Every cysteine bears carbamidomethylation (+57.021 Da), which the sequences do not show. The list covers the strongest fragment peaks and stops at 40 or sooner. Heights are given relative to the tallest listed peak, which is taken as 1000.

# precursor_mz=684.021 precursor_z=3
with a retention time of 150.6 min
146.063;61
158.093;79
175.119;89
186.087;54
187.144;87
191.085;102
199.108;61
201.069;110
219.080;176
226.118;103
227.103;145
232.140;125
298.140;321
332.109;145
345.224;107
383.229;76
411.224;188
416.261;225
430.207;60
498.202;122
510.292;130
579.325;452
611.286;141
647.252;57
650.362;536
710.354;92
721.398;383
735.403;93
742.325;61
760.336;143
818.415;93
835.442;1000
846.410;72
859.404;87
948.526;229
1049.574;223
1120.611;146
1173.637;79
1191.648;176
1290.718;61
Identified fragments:
| m/z | ion |
|---|---|
| 158.093 | y1-NH3 |
| 175.119 | y1 |
| 186.087 | int(NA) |
| 191.085 | a2 |
| 199.108 | int(PE-CO) |
| 201.069 | b2-H2O |
| 219.080 | b2 |
| 227.103 | int(PE) |
| 232.140 | y2 |
| 298.140 | int(PEA) |
| 332.109 | b3-H2O |
| 345.224 | y3 |
| 411.224 | int(PEAL) |
| 416.261 | y4 |
| 510.292 | int(PEALV) |
| 579.325 | y5 |
| 647.252 | b6 |
| 650.362 | y6 |
| 721.398 | y7 |
| 742.325 | b7-H2O |
| 760.336 | b7 |
| 818.415 | y8-NH3 |
| 835.442 | y8 |
| 859.404 | b8 |
| 948.526 | y9 |
| 1049.574 | y10 |
| 1120.611 | y11 |
| 1173.637 | y12-H2O |
| 1191.648 | y12 |
| 1290.718 | y13 |
Plausible peptides:
* MSMPEALVAATINAAYALGR | confident, 99%
Mods: none | Chemical formula: C89H148N24O27S2 | Calculated monoisotopic mass: 2049.0387 Da | Bonds covered: 15 of 19 | Source protein: Probable imidazolonepropionase (amdhd1, A0A8P4KDE5) | Species: Dicentrarchus labrax | Residues the ladder does not order: M1-S2, M3-A6

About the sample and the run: Organism(s): Dicentrarchus labrax. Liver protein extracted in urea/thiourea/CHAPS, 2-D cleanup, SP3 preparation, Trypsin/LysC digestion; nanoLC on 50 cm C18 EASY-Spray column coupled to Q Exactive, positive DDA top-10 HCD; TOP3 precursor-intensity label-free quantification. Sample details: material: liver; time: 85 days of feeding. The digesting enzyme was trypsin. Recorded on Q Exactive.